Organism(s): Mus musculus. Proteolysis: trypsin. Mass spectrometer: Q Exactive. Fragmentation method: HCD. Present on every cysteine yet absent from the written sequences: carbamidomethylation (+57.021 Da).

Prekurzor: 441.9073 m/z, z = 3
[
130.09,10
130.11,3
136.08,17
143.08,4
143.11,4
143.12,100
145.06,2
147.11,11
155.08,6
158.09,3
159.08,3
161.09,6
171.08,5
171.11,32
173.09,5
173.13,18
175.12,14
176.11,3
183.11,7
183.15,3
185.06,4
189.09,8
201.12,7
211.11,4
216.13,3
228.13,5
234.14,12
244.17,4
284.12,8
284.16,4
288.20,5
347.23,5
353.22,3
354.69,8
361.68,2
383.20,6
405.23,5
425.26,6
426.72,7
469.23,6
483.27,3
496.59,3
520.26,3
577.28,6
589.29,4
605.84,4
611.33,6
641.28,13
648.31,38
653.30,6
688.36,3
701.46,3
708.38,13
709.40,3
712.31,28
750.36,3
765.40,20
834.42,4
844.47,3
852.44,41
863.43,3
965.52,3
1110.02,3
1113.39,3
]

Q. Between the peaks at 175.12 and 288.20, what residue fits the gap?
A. They sit 113.08 apart, and that matches leucine or isoleucine (L/I) (residue mass 113.08).

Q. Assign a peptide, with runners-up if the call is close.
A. {"AVTSISGPGEHLR": "confident"}

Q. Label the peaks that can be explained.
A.
- a2, 143.12
- internal-SG, 145.06
- internal-GP, 155.08
- y1-NH3, 158.09
- internal-TS-CO, 161.09
- internal-TS-H2O, 171.08
- b2, 171.11
- internal-VT-CO, 173.13
- y1, 175.12
- internal-VT-H2O, 183.11
- internal-TS, 189.09
- internal-VT, 201.12
- a3, 244.17
- internal-PGE, 284.12
- y2, 288.20
- y6++, 354.69
- y7++, 383.20
- y3, 425.26
- y8++, 426.72
- y5, 611.33
- y6, 708.38
- y7, 765.40
- y8-H2O, 834.42
- y8, 852.44
- y9, 965.52

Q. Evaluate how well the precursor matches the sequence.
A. From the calculated m/z, 441.9054, an error of +4.4 ppm follows.

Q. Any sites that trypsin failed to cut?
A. None present.

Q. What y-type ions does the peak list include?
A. y1, y2, y3, y5, y6, y7, y8 and y9.

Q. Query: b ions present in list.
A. b2.